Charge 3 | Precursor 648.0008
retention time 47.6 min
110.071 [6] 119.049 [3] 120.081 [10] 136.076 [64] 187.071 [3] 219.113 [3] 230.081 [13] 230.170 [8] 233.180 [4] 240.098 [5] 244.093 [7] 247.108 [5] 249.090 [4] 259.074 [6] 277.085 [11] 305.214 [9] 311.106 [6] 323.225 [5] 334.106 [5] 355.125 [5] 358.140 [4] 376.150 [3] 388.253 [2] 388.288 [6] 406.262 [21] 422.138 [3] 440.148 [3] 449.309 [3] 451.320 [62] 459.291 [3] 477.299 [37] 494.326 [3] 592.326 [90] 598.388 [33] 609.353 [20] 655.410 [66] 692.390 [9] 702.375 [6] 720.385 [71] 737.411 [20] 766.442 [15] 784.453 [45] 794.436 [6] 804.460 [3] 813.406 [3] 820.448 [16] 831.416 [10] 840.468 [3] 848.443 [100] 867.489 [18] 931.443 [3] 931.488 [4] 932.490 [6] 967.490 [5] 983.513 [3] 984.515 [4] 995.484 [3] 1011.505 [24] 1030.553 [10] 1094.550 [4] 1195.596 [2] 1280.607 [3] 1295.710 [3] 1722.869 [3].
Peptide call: (+304.21)-TADQQYM(+15.99)EGFK(+304.21) 0.99
Modifications: a TMTpro tag on the N-terminus, oxidation on M7 and a TMTpro tag on K11; Formula: C73[13C]14H134N16[15N]4O27S; Calculated monoisotopic mass: 1940.9799 Da; Backbone bonds with an ion: 10 of 10; Species: Rattus norvegicus; Precursor neutral mass: 1940.981 Da; Order taken from the database: none
Fragment assignments: b5 at 848.443; b3 at 592.326; b4 at 720.385; y3 at 655.410; Imm-Y at 136.076; y1 at 451.320; y4 at 784.453; b2 at 477.299; y2 at 598.388; b6 at 1011.505; b1 at 406.262; y5-CH4SO at 867.489; a5 at 820.448; y4-H2O at 766.442; internal M(+15.99)E at 277.085; y6-CH4SO at 1030.553; Imm-F at 120.081; b5-NH3 at 831.416; whole tag at 305.214; a4 at 692.390; internal DQ at 244.093; b4-H2O at 702.375; internal YM(+15.99) at 311.106; internal M(+15.99)E-H2O at 259.074; internal M(+15.99)EG at 334.106; y5 at 931.488; y6 at 1094.550; internal M(+15.99)E-CO at 249.090; b2-H2O at 459.291; internal YM(+15.99)E at 440.148; internal AD at 187.071; a6 at 983.513; a2 at 449.309; b9-CH4SO at 1280.607; internal YM(+15.99)E-H2O at 422.138

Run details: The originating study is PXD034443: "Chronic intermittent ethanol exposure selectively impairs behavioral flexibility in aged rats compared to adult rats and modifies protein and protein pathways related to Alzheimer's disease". The sample comes from Rattus norvegicus. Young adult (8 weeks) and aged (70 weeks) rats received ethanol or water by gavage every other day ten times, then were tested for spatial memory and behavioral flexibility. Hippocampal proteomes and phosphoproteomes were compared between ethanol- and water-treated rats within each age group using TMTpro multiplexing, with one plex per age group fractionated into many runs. The sample: material: hippocampus; time: young adult (8 weeks old at start); tmt mix: ethanol gavage and water gavage rats; fraction: 20. The protein sample was treated with trypsin for digestion. Instrument for these spectra: Q Exactive HF.